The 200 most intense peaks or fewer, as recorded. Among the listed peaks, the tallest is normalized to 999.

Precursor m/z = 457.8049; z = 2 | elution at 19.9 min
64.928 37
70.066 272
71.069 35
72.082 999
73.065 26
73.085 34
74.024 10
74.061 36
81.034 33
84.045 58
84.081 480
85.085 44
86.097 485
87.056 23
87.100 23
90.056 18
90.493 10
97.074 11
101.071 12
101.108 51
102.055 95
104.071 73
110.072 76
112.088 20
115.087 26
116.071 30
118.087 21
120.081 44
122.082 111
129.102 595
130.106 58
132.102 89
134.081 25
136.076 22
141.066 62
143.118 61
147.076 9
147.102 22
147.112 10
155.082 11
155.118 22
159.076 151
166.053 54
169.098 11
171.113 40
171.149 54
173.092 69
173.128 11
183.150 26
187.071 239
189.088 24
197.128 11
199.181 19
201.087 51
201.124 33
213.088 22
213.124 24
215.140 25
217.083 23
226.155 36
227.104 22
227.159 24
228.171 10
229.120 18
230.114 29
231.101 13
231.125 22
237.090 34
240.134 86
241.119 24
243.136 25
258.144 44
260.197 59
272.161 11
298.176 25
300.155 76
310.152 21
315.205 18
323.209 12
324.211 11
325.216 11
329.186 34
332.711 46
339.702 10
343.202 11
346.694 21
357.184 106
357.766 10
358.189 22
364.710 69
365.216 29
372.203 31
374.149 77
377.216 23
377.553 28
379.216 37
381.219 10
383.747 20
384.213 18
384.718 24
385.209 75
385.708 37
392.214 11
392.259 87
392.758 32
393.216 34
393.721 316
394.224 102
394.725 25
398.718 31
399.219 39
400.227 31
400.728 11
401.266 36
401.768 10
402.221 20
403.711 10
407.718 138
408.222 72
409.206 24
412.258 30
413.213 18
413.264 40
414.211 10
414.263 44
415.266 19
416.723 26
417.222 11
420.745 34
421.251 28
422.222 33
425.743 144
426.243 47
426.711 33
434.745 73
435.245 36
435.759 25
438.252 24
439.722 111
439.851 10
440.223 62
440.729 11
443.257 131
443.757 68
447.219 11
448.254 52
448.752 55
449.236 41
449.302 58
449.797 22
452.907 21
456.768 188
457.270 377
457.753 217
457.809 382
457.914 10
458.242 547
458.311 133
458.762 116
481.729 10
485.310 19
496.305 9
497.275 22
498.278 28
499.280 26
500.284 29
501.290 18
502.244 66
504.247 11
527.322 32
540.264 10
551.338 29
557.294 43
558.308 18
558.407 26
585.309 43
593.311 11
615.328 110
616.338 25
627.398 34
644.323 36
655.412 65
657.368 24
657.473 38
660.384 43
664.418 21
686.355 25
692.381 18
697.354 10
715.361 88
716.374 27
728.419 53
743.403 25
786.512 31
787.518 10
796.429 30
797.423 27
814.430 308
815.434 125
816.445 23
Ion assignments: 132.10 is y1 +L; 260.20 is y2 +K; 558.41 is y5 +AVK; 657.47 is y6 +V; 786.51 is y7 +E; 258.14 is b2 +KE; 527.32 is b5 +VAV; 655.41 is b6 +K; 392.26 is b7 2+ +K; 240.13 is b2-H2O; 241.12 is b2-NH3; 383.75 is b7-NH3 2+; 101.11 is a1; 449.30 is precursor-NH3 2+; 457.81 is precursor 2+; 300.16 is int EVA; 72.08 is imm. V; 84.05 is imm. E-H2O; 84.08 is imm. K-NH3; 86.10 is imm. L/I; 102.06 is imm. E; 73.09 is imm. V isotope; 85.09 is imm. K-NH3 isotope; 87.10 is imm. L/I isotope; 392.76 is b7 2+ isotope; 458.31 is precursor 2+ isotope; 787.52 is y7 isotope
Rank 1: KEVAVKKL
ID confidence: very strong
Also possible: n/a
Modifications: none | Molecular formula: C42H79N11O11 | Share of listed intensity explained: 29% | Bonds covered: 6 of 7 | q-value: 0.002 | Protein: Mitogen-activated protein kinase kinase kinase 20 (MAP3K20, Q9NYL2) | Protein positions: 40-47 | Taxon: Homo sapiens | Measured neutral mass: 913.595 Da

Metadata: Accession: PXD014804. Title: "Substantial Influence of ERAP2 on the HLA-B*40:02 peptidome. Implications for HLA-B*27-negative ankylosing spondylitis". The biological material was derived from Homo sapiens. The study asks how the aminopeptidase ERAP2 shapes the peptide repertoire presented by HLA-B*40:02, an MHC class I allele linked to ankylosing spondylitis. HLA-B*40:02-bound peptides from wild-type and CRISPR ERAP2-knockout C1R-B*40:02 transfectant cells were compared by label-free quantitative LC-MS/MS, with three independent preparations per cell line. Sample details: strain: HMy2.C1R transfected with HLA-B*40:02; material: B lymphoblastoid cells; extract: HLA class I-bound peptides (W6/32 immunoaffinity, acid elution). Digestion: none; peptides measured without protease treatment. Fragment spectra were generated by HCD and measured on Q Exactive.